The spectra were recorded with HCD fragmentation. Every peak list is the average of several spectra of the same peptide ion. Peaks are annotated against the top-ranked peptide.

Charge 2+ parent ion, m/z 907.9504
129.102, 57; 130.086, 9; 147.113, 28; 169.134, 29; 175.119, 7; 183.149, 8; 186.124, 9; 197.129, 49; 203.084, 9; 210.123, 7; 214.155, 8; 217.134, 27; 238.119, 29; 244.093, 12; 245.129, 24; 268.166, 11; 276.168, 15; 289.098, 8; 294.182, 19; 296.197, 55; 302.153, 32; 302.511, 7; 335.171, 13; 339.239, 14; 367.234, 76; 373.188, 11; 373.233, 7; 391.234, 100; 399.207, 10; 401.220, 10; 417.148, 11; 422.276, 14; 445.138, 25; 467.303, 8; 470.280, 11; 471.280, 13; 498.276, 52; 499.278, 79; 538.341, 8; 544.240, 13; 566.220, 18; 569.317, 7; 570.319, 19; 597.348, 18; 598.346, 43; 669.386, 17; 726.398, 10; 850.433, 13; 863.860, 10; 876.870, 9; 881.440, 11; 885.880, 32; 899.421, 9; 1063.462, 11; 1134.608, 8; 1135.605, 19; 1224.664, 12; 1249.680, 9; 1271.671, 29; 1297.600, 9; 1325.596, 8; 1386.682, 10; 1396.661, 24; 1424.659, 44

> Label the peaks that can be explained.
147.113: y1 +K | 294.182: y2 +F | 391.234: y3 +P | 1249.680: y11 | 1386.682: y12 +D(na) | 850.433: y15²⁺ +QGK | 244.093: b2 +DQ | 566.220: b5 +GKD(na) | 1063.462: b10 | 1325.596: b12 +YV | 1424.659: b13 +V | 129.102: y1-H2O | 130.086: y1-NH3 | 276.168: y2-H2O | 1134.608: y10-H2O | 1135.605: y10-NH3 | 1297.600: a12 | 1396.661: a13 | 899.421: prec-NH3²⁺ | 296.197: internal VVP

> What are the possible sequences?
DQGKDPATLDYVVPFK + a sodium ion in place of a proton (+21.982 Da) (site open), 0.99

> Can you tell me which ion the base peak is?
m/z 391.234 corresponds to y3, i.e. the last 3 residues (PFK), charge 1+.

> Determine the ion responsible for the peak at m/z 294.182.
For m/z 294.182, the assignment is y2: the last 2 residues (FK), charge 1+.